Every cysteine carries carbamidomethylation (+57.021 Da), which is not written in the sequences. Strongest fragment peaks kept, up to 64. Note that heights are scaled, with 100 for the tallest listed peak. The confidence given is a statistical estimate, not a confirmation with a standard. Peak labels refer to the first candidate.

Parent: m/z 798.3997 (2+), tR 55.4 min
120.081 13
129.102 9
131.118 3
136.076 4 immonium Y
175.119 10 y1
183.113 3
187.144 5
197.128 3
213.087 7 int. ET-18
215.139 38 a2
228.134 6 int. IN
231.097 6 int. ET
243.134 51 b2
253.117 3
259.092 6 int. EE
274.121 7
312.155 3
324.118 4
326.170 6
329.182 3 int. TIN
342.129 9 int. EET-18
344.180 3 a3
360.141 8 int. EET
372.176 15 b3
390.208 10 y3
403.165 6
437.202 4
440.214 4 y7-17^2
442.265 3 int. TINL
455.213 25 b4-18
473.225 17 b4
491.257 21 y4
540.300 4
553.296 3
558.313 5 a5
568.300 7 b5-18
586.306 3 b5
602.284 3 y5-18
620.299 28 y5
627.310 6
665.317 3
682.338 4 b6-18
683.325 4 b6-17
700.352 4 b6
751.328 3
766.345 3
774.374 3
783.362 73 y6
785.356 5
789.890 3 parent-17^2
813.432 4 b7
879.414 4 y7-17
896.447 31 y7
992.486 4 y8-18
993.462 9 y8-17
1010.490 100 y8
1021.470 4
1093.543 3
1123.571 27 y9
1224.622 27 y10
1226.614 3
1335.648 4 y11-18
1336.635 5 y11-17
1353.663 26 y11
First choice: LEETINLYETSQR
Reliability: 0.99
Molecular formula: C68H110N18O26
Mass error: +0.6 ppm
Intensity explained: 85%
Bonds covered: 10 of 12
Protein: Paramyosin (100114679, A0A7M7H8N9)
Residues: 388-400
Taxon: Nasonia vitripennis
Neutral mass: 1594.785 Da

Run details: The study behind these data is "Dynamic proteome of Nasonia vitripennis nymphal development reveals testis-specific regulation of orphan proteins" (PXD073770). This sample is of Nasonia vitripennis origin. Proteolysis was carried out with trypsin. The instrument in this experiment was Q Exactive HF.